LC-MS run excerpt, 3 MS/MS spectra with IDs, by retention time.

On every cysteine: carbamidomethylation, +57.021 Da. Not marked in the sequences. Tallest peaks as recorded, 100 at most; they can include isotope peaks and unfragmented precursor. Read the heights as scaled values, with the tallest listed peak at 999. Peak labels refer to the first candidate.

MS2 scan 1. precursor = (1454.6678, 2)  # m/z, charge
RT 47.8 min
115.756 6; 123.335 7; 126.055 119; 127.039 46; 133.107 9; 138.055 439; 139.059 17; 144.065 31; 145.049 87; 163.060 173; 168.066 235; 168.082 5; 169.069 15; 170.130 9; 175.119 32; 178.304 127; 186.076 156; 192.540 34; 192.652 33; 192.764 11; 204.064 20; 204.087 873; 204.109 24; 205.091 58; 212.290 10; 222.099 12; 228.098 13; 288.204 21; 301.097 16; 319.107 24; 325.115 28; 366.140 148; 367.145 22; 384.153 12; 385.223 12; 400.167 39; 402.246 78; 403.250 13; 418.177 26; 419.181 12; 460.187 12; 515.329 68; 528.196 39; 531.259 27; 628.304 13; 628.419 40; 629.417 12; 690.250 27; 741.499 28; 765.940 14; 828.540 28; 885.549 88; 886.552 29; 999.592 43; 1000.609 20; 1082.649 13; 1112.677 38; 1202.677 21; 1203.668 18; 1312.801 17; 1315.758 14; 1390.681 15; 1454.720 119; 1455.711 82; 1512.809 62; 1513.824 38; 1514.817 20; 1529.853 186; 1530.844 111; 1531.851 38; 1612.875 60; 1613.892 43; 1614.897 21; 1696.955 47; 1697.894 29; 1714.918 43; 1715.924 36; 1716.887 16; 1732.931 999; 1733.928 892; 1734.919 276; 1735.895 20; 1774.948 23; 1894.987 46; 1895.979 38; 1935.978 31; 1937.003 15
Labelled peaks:
| m/z | ion |
|---|---|
| 175.119 | y1 +R |
| 288.204 | y2 +I |
| 402.246 | y3 +N |
| 515.329 | y4 +I |
| 628.419 | y5 +I |
| 741.499 | y6 +L |
| 828.540 | y7 +S |
| 885.549 | y8 +G |
| 999.592 | y9 +N |
| 1112.677 | y10 +I |
| 1312.801 | y12 +TV |
| 319.107 | b3 +GCT |
| 418.177 | b4 +V |
| 531.259 | b5 +I |
| 385.223 | y3-17 |
| 301.097 | b3-18 |
| 400.167 | b4-18 |
| 138.055 | HexNAc fragment |
| 144.065 | HexNAc fragment |
| 168.066 | HexNAc-2H2O |
| 186.076 | HexNAc-H2O |
| 204.087 | HexNAc |
| 366.140 | HexHexNAc |
| 528.196 | Hex2HexNAc |
| 1529.853 | Y0 |
| 1732.931 | Y1 |
| 1935.978 | Y2 |
| 139.059 | HexNAc fragment iso1 |
| 169.069 | HexNAc-2H2O iso1 |
| 205.091 | HexNAc iso1 |
| 367.145 | HexHexNAc iso1 |
| 403.250 | y3 iso1 |
| 419.181 | b4 iso1 |
| 629.417 | y5 iso1 |
| 886.552 | y8 iso1 |
| 1530.844 | Y0 iso1 |
| 1531.851 | Y0 iso2 |
| 1733.928 | Y1 iso1 |
| 1734.919 | Y1 iso2 |
Peptide: GCTVIN(HexNAc2Hex6)GSLIINIR (90%)
Mods: an N-glycan of composition HexNAc2Hex6 on N6
Neutral mass: 2907.321 Da

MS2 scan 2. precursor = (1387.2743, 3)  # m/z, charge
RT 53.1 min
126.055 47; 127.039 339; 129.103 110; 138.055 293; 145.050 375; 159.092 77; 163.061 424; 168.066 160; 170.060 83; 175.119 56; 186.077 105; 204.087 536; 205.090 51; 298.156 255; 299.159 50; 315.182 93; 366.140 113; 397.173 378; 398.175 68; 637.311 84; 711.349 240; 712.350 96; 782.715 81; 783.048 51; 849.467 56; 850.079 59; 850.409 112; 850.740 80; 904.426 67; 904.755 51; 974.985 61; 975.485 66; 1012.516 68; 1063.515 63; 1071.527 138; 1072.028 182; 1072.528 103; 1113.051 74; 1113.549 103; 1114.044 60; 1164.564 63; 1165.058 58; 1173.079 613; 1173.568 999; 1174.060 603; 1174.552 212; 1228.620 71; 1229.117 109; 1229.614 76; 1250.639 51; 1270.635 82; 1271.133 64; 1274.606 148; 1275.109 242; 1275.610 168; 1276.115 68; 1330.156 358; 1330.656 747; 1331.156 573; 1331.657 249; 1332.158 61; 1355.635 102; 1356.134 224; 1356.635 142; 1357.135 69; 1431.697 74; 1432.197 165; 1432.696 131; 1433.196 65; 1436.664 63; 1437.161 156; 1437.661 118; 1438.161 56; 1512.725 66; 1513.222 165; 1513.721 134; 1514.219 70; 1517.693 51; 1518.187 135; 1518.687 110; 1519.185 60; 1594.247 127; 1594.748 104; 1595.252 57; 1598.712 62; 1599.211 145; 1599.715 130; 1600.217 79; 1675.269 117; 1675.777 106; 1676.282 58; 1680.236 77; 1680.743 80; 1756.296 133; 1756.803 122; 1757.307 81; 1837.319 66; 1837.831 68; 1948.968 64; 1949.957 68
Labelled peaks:
| m/z | ion |
|---|---|
| 175.119 | y1 +R |
| 637.311 | y4 +FWE |
| 849.467 | y6 +LV |
| 1012.516 | y7 +Y |
| 1250.639 | y9 +TH |
| 1071.527 | y18^2+ |
| 315.182 | b2 +WK |
| 711.349 | b6 |
| 298.156 | b2-17 |
| 904.426 | b8-18 |
| 1948.968 | b17-18 |
| 974.985 | b17-18^2+ |
| 138.055 | HexNAc fragment |
| 168.066 | HexNAc-2H2O |
| 186.077 | HexNAc-H2O |
| 204.087 | HexNAc |
| 366.140 | HexHexNAc |
| 1228.620 | Y0^2+ |
| 1330.156 | Y1^2+ |
| 1431.697 | Y2^2+ |
| 1512.725 | Y3^2+ |
| 397.173 | internal-PPSD |
| 159.092 | imm W |
| 205.090 | HexNAc iso1 |
| 299.159 | b2-17 iso1 |
| 398.175 | internal-PPSD iso1 |
| 712.350 | b6 iso1 |
| 975.485 | b17-18^2+ iso1 |
| 1072.028 | y18^2+ iso1 |
| 1072.528 | y18^2+ iso2 |
| 1229.117 | Y0^2+ iso1 |
| 1229.614 | Y0^2+ iso2 |
| 1330.656 | Y1^2+ iso1 |
| 1331.156 | Y1^2+ iso2 |
| 1331.657 | Y1^2+ iso3 |
| 1432.197 | Y2^2+ iso1 |
| 1432.696 | Y2^2+ iso2 |
| 1433.196 | Y2^2+ iso3 |
| 1513.222 | Y3^2+ iso1 |
| 1513.721 | Y3^2+ iso2 |
| 1514.219 | Y3^2+ iso3 |
| 1949.957 | b17-18 iso1 |
Peptide: WKPPSDPNGN(HexNAc2Hex8)ITHYLVFWER via the M+1 peak (90%)
Mods: an N-glycan of composition HexNAc2Hex8 on N10
Neutral mass: 4158.801 Da (M+1 peak)

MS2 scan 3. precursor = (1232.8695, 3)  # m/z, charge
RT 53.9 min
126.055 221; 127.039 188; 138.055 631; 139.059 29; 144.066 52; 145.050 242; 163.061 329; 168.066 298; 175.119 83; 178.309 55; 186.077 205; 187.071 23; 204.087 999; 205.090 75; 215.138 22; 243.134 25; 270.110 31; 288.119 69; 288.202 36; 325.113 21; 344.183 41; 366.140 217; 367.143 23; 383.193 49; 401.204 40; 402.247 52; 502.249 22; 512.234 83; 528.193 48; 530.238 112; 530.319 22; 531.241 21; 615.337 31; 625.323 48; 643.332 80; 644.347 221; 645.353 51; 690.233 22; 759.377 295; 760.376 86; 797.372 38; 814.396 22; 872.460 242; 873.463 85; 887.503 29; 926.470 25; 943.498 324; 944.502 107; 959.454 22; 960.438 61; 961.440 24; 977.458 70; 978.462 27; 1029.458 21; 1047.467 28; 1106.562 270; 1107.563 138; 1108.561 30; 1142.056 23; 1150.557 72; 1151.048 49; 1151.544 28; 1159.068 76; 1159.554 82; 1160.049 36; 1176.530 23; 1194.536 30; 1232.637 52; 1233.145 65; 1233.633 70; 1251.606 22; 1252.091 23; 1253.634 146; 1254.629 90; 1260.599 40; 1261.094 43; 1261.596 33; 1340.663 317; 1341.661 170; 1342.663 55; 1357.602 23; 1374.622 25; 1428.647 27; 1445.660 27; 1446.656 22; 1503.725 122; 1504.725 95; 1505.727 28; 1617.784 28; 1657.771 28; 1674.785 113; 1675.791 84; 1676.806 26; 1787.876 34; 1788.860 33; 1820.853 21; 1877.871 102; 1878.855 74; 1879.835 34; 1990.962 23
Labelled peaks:
| m/z | ion |
|---|---|
| 175.119 | y1 +R |
| 288.202 | y2 +L |
| 402.247 | y3 +N |
| 644.347 | y5 +NQ |
| 759.377 | y6 +D |
| 872.460 | y7 +L |
| 943.498 | y8 +A |
| 1106.562 | y9 +Y |
| 1253.634 | y10 +F |
| 1340.663 | y11 +S |
| 1503.725 | y12 +Y |
| 1617.784 | y13 +N |
| 1674.785 | y14 +G |
| 1787.876 | y15 +I |
| 187.071 | b2 +GE |
| 288.119 | b3 +T |
| 401.204 | b4 +L |
| 643.332 | b6 +EI |
| 814.396 | b8 +GN |
| 977.458 | b9 +Y |
| 1374.622 | b12 +SFY |
| 1445.660 | b13 +A |
| 926.470 | y8-17 |
| 1657.771 | y14-17 |
| 270.110 | b3-18 |
| 383.193 | b4-18 |
| 512.234 | b5-18 |
| 625.323 | b6-18 |
| 797.372 | b8-17 |
| 959.454 | b9-18 |
| 960.438 | b9-17 |
| 1047.467 | b10-17 |
| 1194.536 | b11-17 |
| 1357.602 | b12-17 |
| 1428.647 | b13-17 |
| 615.337 | a6 |
| 138.055 | HexNAc fragment |
| 144.066 | HexNAc fragment |
| 168.066 | HexNAc-2H2O |
| 186.077 | HexNAc-H2O |
| 204.087 | HexNAc |
| 366.140 | HexHexNAc |
| 528.193 | Hex2HexNAc |
| 1159.068 | Y0^2+ |
| 1260.599 | Y1^2+ |
| 215.138 | internal-TL |
| 243.134 | internal-LE |
| 344.183 | internal-ETL |
| 139.059 | HexNAc fragment iso1 |
| 205.090 | HexNAc iso1 |
| 367.143 | HexHexNAc iso1 |
| 645.353 | y5 iso1 |
| 760.376 | y6 iso1 |
| 873.463 | y7 iso1 |
| 944.502 | y8 iso1 |
| 961.440 | b9-17 iso1 |
| 978.462 | b9 iso1 |
| 1107.563 | y9 iso1 |
| 1108.561 | y9 iso2 |
| 1254.629 | y10 iso1 |
| 1261.094 | Y1^2+ iso1 |
| 1261.596 | Y1^2+ iso2 |
| 1341.661 | y11 iso1 |
| 1342.663 | y11 iso2 |
| 1446.656 | b13 iso1 |
| 1504.725 | y12 iso1 |
| 1505.727 | y12 iso2 |
| 1675.791 | y14 iso1 |
| 1676.806 | y14 iso2 |
Peptide: GETLEIGN(HexNAc2Hex6)YSFYALDNQNLR via the M+1 peak (90%)
Mods: an N-glycan of composition HexNAc2Hex6 on N8
Neutral mass: 3695.587 Da (M+1 peak)

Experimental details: The specimen is from Homo sapiens. Sample conditions: strain: HepG2; material: cells; genotype: ectopic expression of FLAG-tagged insulin receptor; extract: anti-FLAG immunoprecipitation of insulin receptor, on-bead trypsin digest. Digested with trypsin. Measured on Orbitrap Fusion Lumos (HCD).